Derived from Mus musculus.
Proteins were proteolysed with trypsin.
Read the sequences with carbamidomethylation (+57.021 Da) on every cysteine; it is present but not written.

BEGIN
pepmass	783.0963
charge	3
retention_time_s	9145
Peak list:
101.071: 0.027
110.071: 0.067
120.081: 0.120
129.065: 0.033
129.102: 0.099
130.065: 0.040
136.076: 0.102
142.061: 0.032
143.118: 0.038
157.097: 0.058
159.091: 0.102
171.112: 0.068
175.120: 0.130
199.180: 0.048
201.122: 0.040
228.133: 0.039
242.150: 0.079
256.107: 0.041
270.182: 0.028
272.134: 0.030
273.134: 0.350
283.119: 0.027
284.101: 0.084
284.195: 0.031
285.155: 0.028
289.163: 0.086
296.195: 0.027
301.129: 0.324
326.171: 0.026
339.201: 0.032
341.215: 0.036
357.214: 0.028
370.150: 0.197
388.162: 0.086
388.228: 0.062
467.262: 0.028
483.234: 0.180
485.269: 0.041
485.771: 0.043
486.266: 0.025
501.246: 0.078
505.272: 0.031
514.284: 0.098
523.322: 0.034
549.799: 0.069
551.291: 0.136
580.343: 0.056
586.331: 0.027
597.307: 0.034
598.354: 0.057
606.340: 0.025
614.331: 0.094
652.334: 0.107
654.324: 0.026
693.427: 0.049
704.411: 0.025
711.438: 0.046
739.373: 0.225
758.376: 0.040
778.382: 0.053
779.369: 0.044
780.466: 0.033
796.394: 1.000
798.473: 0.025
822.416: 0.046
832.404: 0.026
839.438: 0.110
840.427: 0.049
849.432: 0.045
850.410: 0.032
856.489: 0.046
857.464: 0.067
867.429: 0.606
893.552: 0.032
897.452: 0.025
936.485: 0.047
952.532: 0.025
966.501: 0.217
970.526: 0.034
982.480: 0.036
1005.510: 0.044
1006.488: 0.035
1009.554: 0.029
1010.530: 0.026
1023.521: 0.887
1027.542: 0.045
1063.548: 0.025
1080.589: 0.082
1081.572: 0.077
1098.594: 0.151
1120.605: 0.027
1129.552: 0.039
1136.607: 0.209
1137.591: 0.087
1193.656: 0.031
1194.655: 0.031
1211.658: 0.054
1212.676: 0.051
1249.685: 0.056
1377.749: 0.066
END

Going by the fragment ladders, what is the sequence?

Precursor m/z = 783.0963, charge = 3+, neutral mass = 2346.267 Da.

y series from the C-terminal end, starting value H2O + H+ (19.018):
y1 175.120: +156.102 = R
y2 289.163: +114.043 = N
y3 388.228: +99.065 = V
y4 551.291: +163.063 = Y
y5 652.334: +101.043 = T
y6 739.373: +87.039 = S
y7 796.394: +57.021 = G
y8 867.429: +71.035 = A
y9 966.501: +99.072 = V
y10 1023.521: +57.020 = G
y11 1136.607: +113.086 = L/I
y12 1249.685: +113.078 = L/I
y(n) 1377.749: +128.064 = possibly Q, or A + G (order not shown)
From: last y ion; to: whole peptide (MH+); difference: 969.53 = a gap, not read here

b ions, from the N-terminus, starting at a proton (1.007):
b2 301.129: +300.122 = possibly H + Y, or N + W (order not shown)
b3 388.162: +87.033 = S
b4 501.246: +113.084 = L/I
b5 614.331: +113.085 = L/I
b7 758.376: +144.045 = possibly G + S (order not shown)
b8 857.464: +99.088 = V
b(n) 1098.594: +241.130 = possibly L/I + Q (order not shown)

From b 857.464, y 1377.749 and the neutral mass: 113.07 = L/I

Sequence with mass gaps: [300.122 Da]SLL[144.045 Da]VL[128.064 Da]LLGVAGSTYVNR. Each L may be isoleucine.

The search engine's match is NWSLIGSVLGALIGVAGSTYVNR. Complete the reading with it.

300.122 = NW (calculated 300.122)
144.045 = GS (calculated 144.053)
128.064 = GA (calculated 128.059)
Whole peptide: calculated 2346.270 Da, measured 2346.267.

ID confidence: confident, 99%
Fragment assignments:
int(GA-CO)	101.071
int(GA)	129.065
int(GV-CO)	129.102
imm. Y	136.076
int(IG-CO)	143.118
int(GV)	157.097
imm. W	159.091
int(IG)	171.112
y1	175.120
int(SL)	201.122
int(GVA)	228.133
int(LGA)	242.150
int(VLG)	270.182
y2-NH3	272.134
a2	273.134
b2-H2O	283.119
b2-NH3	284.101
int(LIG)	284.195
int(GVAG)	285.155
y2	289.163
b2	301.129
int(IGSV)	357.214
b3-H2O	370.150
b3	388.162
y3	388.228
b4-H2O	483.234
b4	501.246
y4	551.291
a5	586.331
b5-NH3	597.307
b5	614.331
y5	652.334
b6-NH3	654.324
y6	739.373
b7	758.376
y7-H2O	778.382
y7-NH3	779.369
y7	796.394
b8-H2O	839.438
b8-NH3	840.427
y8-H2O	849.432
y8-NH3	850.410
b8	857.464
y8	867.429
b9-H2O	952.532
y9	966.501
b9	970.526
y10-H2O	1005.510
y10-NH3	1006.488
b10-H2O	1009.554
b10-NH3	1010.530
y10	1023.521
b10	1027.542
b11-H2O	1080.589
b11-NH3	1081.572
b11	1098.594
y11	1136.607
b12-H2O	1193.656
b12-NH3	1194.655
b12	1211.658
y12	1249.685
y14	1377.749